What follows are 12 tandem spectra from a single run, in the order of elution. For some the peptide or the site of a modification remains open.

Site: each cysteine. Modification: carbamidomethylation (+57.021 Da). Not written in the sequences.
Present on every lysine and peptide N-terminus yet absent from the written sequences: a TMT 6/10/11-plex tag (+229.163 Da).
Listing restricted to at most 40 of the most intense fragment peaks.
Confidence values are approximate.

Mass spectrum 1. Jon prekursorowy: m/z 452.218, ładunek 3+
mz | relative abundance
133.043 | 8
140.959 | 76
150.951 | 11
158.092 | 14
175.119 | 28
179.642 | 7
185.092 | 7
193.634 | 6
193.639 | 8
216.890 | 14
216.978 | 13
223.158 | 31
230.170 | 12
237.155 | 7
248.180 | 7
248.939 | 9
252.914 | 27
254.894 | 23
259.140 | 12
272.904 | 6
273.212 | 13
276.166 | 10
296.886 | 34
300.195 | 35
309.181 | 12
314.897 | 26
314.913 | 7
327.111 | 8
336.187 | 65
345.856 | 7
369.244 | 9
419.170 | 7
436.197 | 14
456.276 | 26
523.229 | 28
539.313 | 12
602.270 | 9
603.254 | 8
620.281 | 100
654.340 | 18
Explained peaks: y1 +R = 175.119; y2 +T = 276.166; y3 +C = 436.197; y4 +S = 523.229; y5 +P = 620.281; b1++ +R = 193.639; b2++ +S = 237.155; y1-NH3 = 158.092; y2-NH3 = 259.140; y3-NH3 = 419.170; y5-H2O = 602.270; y5-NH3 = 603.254; b2-NH3 = 456.276; immonium C(cam) = 133.043; tag ion = 230.170
Matches:
1. RSM(+15.99)DPSCTR [very high]
PTMs: oxidation on M3; Theoretical neutral mass: 1353.6332 Da; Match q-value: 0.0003

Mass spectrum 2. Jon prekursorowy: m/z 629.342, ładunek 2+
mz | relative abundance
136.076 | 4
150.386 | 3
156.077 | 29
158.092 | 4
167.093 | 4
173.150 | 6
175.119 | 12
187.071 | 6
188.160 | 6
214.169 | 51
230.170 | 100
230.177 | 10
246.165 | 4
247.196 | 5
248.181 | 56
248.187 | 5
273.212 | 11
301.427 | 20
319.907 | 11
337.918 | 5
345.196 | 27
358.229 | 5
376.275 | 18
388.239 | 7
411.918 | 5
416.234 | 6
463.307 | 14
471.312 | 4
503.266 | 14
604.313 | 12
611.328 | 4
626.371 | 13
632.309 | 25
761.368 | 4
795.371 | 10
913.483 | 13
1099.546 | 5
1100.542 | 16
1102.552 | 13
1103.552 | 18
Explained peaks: y1 +K = 376.275; y2 +S = 463.307; y3 +Y = 626.371; y6 +ASE = 913.483; b1 +D = 345.196; b2 +A = 416.234; b3 +S = 503.266; b4 +E = 632.309; b5 +Y = 795.371; a2 = 388.239; a4 = 604.313; immonium Y = 136.076; tag ion = 230.170
Matches:
1. DASEYSK [very high]
PTMs: only the fixed ones; Theoretical neutral mass: 1256.6654 Da; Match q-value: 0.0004

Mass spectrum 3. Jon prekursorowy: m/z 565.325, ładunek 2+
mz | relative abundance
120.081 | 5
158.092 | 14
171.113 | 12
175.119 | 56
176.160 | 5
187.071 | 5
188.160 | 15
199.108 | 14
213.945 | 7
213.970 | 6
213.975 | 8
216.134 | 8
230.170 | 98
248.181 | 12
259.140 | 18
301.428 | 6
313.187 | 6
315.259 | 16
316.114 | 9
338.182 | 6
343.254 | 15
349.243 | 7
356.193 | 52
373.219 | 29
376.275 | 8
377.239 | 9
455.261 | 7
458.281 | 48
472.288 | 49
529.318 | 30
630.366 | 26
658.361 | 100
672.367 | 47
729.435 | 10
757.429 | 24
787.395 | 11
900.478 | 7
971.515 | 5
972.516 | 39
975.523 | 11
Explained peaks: y1 +R = 175.119; y3 +PT = 373.219; y4 +V = 472.288; y6 +AE = 672.367; y7 +D = 787.395; b1 +L = 343.254; b2 +D = 458.281; b3 +A = 529.318; b4 +E = 658.361; b5 +V = 757.429; y1-NH3 = 158.092; y2-NH3 = 259.140; y3-NH3 = 356.193; y4-NH3 = 455.261; a1 = 315.259; a4 = 630.366; a5 = 729.435; int PT-CO = 171.113; int DA = 187.071; int PT = 199.108; int DAE = 316.114; tag ion = 230.170
Matches:
1. LDAEVPTR [very high]
PTMs: only the fixed ones; Theoretical neutral mass: 1128.6342 Da; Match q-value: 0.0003

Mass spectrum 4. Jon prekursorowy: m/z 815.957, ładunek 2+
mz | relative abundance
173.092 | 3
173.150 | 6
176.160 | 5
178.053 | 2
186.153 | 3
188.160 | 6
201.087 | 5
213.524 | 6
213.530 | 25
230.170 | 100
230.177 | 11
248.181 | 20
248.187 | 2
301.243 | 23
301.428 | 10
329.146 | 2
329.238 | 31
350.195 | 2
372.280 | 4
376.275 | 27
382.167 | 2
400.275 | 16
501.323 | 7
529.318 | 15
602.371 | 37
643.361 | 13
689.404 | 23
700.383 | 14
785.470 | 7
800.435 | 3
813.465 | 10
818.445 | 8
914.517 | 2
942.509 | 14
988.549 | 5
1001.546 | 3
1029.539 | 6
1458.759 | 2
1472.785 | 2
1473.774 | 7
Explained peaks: y1 +K = 376.275; y3 +PE = 602.371; y4 +S = 689.404; y5 +E = 818.445; y7 +GL = 988.549; b1 +V = 329.238; b2 +A = 400.275; b3 +E = 529.318; b4 +N = 643.361; b5 +G = 700.383; b6 +L = 813.465; b7 +E = 942.509; b8 +S = 1029.539; y5-H2O = 800.435; a1 = 301.243; a2 = 372.280; a3 = 501.323; a6 = 785.470; a7 = 914.517; a8 = 1001.546; int AE-CO = 173.092; int AE = 201.087; tag ion = 230.170
Matches:
1. VAENGLESPEK [very high]
PTMs: only the fixed ones; Theoretical neutral mass: 1629.8979 Da; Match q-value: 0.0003

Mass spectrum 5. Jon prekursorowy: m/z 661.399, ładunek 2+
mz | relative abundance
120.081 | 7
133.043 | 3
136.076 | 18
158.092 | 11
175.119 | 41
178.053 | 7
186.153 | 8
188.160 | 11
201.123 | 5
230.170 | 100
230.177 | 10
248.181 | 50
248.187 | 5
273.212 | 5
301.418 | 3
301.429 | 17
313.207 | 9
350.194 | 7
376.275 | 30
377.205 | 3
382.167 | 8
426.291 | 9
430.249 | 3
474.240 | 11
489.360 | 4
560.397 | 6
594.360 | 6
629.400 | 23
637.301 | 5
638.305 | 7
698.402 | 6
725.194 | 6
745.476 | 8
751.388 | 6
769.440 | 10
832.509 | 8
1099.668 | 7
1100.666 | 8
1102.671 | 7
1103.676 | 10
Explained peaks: y1 +K = 376.275; y2 +L = 489.360; y3 +A = 560.397; y5 +GQ = 745.476; y6 +S = 832.509; b1 +M(+15.99) = 377.205; b2-CH4SO = 426.291; b5-CH4SO = 698.402; b6-CH4SO = 769.440; precursor-CH4SO++ = 629.400; tag ion = 230.170
Matches:
1. M(+15.99)LSGQALK [high]
PTMs: oxidation on M1; Theoretical neutral mass: 1320.7841 Da; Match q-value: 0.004

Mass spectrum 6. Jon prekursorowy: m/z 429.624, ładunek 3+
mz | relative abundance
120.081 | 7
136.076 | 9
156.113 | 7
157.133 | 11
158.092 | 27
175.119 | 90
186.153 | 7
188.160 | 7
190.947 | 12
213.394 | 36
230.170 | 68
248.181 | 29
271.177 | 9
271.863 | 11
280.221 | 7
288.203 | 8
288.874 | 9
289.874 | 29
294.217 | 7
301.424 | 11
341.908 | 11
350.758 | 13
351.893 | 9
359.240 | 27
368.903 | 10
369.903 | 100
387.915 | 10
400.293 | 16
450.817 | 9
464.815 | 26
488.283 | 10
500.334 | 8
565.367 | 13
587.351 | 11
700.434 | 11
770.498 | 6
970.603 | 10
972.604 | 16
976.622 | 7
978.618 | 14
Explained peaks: y1 +R = 175.119; y2 +I = 288.203; y3 +A = 359.240; y4 +E = 488.283; y5 +V = 587.351; y6 +L = 700.434; b1++ +K = 294.217; b2++ +L = 350.758; b3++ +V = 400.293; b4++ +E = 464.815; b5++ +A = 500.334; y1-NH3 = 158.092; y2-NH3 = 271.177; tag ion = 230.170
Matches:
1. KLVEAIR [moderate]
2. KLVEALR [very low]
Mass alone cannot separate the I and L versions.

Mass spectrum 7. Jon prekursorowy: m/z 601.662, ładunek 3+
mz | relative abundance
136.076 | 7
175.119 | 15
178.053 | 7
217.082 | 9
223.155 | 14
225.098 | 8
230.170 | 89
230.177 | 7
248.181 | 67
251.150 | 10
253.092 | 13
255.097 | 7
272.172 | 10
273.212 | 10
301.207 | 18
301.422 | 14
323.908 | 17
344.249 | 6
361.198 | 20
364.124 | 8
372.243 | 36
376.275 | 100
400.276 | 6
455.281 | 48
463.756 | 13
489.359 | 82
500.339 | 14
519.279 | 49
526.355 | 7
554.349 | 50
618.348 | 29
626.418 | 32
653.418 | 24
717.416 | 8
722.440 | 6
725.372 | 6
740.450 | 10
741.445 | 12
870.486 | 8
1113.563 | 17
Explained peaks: y1 +K = 376.275; y2 +L = 489.359; y3 +H = 626.418; y4 +D = 741.445; y5 +E = 870.486; b1 +A = 301.207; b2 +A = 372.243; b3 +M(+15.99) = 519.279; b4 +V = 618.348; b5 +V = 717.416; b3-CH4SO = 455.281; b4-CH4SO = 554.349; b5-CH4SO = 653.418; b6-CH4SO = 740.450; b9-CH4SO = 1113.563; a1 = 273.212; a2 = 344.249; int SE = 217.082; int HL-CO = 223.155; int DH-CO = 225.098; int HL = 251.150; int DH = 253.092; tag ion = 230.170
Matches:
1. AAM(+15.99)VVSEEDHLK [very high]
PTMs: oxidation on M3; Theoretical neutral mass: 1801.9650 Da; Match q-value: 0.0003

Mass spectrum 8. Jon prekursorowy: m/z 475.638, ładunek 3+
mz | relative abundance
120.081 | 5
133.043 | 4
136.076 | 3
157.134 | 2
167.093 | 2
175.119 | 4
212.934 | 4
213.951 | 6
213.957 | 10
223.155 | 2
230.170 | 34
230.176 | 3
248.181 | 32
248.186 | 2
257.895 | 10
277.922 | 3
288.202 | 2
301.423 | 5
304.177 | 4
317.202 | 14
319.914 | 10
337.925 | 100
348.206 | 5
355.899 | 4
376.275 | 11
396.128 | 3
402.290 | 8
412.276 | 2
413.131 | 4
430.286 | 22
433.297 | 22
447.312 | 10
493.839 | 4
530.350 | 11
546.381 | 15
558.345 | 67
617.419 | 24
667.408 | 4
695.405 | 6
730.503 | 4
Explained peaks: y1 +K = 376.275; y2 +G = 433.297; y3 +L = 546.381; y4 +A = 617.419; y5 +L = 730.503; b1 +S = 317.202; b2 +I = 430.286; b3 +Q = 558.345; b4 +H = 695.405; b4++ = 348.206; b2-H2O = 412.276; a2 = 402.290; a3 = 530.350; a4 = 667.408; tag ion = 230.170
Matches:
1. SIQHLALGK [very high]
PTMs: only the fixed ones; Theoretical neutral mass: 1423.8917 Da; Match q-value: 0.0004

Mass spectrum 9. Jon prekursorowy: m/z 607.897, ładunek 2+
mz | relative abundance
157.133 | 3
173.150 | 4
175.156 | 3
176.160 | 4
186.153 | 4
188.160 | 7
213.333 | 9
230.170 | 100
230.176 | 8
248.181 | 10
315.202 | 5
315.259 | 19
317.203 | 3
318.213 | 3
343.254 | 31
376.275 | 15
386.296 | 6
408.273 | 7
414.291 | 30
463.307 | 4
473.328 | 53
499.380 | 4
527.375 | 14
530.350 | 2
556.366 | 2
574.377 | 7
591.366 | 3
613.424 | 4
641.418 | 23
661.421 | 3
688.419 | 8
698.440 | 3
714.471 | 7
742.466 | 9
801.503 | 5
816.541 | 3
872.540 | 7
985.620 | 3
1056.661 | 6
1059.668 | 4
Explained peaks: y1 +K = 376.275; y2 +P = 473.328; y3 +T = 574.377; y4 +N = 688.419; y5 +L = 801.503; y6 +A = 872.540; b1 +L = 343.254; b2 +A = 414.291; b3 +L = 527.375; b4 +N = 641.418; b5 +T = 742.466; y3-H2O = 556.366; a1 = 315.259; a2 = 386.296; a3 = 499.380; a4 = 613.424; a5 = 714.471; tag ion = 230.170
Matches:
1. LALNTPK [very high]
PTMs: only the fixed ones; Theoretical neutral mass: 1213.7800 Da; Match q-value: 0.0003

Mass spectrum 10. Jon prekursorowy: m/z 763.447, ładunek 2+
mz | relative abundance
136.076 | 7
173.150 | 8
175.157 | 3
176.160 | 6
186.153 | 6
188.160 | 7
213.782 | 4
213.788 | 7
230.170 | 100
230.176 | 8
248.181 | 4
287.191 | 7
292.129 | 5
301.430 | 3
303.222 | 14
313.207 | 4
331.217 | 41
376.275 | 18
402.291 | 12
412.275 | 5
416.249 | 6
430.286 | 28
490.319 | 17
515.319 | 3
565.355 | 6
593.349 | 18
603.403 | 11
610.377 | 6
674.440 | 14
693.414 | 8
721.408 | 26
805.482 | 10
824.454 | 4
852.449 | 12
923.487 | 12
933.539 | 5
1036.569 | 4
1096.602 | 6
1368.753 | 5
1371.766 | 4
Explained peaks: y1 +K = 376.275; y2 +N = 490.319; y3 +L = 603.403; y4 +A = 674.440; y5 +M = 805.482; y6 +Q = 933.539; y7 +Y = 1096.602; b1 +T = 331.217; b2 +V = 430.286; b3 +Y = 593.349; b4 +Q = 721.408; b5 +M = 852.449; b6 +A = 923.487; b7 +L = 1036.569; b2-H2O = 412.275; a1 = 303.222; a2 = 402.291; a3 = 565.355; a4 = 693.414; a5 = 824.454; int YQ = 292.129; immonium Y = 136.076; tag ion = 230.170
Matches:
1. TVYQMALNK [very high]
PTMs: only the fixed ones; Theoretical neutral mass: 1524.8740 Da; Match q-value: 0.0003

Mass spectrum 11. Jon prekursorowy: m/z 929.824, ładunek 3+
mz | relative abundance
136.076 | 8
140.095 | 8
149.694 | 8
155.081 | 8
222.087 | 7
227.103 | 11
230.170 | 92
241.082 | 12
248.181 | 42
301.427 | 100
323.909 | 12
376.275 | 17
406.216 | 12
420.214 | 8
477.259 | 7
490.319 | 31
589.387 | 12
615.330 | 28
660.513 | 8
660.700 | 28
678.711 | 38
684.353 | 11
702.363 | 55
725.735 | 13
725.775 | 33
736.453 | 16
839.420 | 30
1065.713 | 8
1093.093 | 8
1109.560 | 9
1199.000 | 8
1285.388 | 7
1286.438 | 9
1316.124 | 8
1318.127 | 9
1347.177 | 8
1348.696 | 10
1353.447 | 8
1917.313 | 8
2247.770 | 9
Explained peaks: y1 +K = 376.275; y2 +N = 490.319; y3 +V = 589.387; y4 +F = 736.453; y9 = 1348.696; b3 +EQQ = 615.330; b4 +S = 702.363; b5 +H = 839.420; b5++ = 420.214; b4-H2O = 684.353; tag ion = 230.170
Matches:
1. EQQSHLSSIVTPEEQEFVNK [high]
PTMs: only the fixed ones; Theoretical neutral mass: 2786.4492 Da; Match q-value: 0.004

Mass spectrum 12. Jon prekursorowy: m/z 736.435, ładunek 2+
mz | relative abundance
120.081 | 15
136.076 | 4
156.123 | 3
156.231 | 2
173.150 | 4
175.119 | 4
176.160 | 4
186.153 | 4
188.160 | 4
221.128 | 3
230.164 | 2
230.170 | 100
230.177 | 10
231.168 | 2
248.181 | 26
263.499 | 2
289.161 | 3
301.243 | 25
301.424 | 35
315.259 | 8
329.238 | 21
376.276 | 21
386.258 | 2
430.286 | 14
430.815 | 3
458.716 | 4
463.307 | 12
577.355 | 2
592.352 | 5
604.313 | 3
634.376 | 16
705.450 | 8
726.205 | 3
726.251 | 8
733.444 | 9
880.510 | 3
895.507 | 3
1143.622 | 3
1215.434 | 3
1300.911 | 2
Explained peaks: y1 +K = 376.276; y2 +S = 463.307; y3 +E = 592.352; y6 +GVF = 895.507; y8 +TF = 1143.622; b1 +V = 329.238; b2 +T = 430.286; b3 +F = 577.355; b4 +G = 634.376; b5 +V = 733.444; b6 +F = 880.510; a1 = 301.243; a5 = 705.450; immonium F = 120.081; tag ion = 230.170
Matches:
1. VTFGVFESK [very high]
PTMs: only the fixed ones; Theoretical neutral mass: 1470.8488 Da; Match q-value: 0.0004

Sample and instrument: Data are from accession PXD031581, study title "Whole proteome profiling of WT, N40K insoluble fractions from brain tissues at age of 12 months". Material from Mus musculus was analysed. The sample: run type: fraction series; material: hippocampus; time: 12 months of age; extract: RIPA-insoluble fraction (8 M urea, 2% SDS); tmt mix: wild type and N40K transgenic; fraction: 29. Enzymatic digestion was performed using trypsin. Acquisition details: instrument Q Exactive HF, fragmentation HCD.